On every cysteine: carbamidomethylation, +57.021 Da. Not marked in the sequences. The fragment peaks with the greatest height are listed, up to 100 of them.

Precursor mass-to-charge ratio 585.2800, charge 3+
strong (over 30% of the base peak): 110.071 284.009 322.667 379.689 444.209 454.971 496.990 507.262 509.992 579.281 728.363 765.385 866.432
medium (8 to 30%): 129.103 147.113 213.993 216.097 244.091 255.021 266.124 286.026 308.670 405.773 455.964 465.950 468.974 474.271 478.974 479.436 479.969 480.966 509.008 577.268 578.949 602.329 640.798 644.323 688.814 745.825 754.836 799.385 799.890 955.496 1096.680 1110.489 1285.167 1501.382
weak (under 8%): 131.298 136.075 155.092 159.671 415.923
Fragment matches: 110.071 is immonium H, 322.667 is b5++, 765.385 is y6, 866.432 is y7, 579.281 is p-H2O+++, 507.262 is b4, 266.124 is b2, 754.836 is b12++, 799.890 is y13-H2O++, 147.113 is y1, 1110.489 is y9, 644.323 is b5, 602.329 is y5, 640.798 is b10++, 474.271 is y4, 688.814 is b11-H2O++, 129.103 is y1-H2O, 745.825 is b12-H2O++, 136.075 is immonium Y
Rank 1: HQQLHN(deam)ETYQNNVK [65%]; HQQLHNETYQNNVK isolated at M+1 [30%]
Source protein: Zinc finger protein 770 (ZNF770, Q6IQ21)
Residues: 99-112
Taxon: Homo sapiens

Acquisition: This one is from Homo sapiens. Proteolytic enzyme: trypsin. Fragmentation used: HCD.